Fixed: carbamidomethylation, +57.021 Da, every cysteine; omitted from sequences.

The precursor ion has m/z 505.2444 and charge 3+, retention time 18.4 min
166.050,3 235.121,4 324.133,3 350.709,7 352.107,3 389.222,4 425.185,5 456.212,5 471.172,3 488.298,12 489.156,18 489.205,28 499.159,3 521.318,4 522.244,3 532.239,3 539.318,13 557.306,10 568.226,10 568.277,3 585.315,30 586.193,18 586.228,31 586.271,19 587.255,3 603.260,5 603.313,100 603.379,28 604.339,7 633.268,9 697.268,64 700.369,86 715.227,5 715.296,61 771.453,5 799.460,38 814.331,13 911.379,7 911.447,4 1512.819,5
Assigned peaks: {"y7": 700.369, "b4": 489.205, "b5": 586.271, "b7": 814.331, "y9-NH3": 911.447, "y9-NH3^2+": 456.212, "b5-H2O": 568.277, "b8-NH3": 911.379}
Shortlist:
- MSNRPNNNPGGSLR [0.55]
Observed mass: 1512.711 Da

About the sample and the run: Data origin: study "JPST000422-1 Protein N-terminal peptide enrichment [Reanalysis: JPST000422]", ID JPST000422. Experimental condition: run type: fraction series; organism: Homo sapiens; strain: HEK293T; material: cells; extract: TrypN digest, SCX salt gradient fractionation; fraction: SCX fraction 30. Proteins were cut into peptides with trypsin. The mass spectrometer was Orbitrap Fusion Lumos.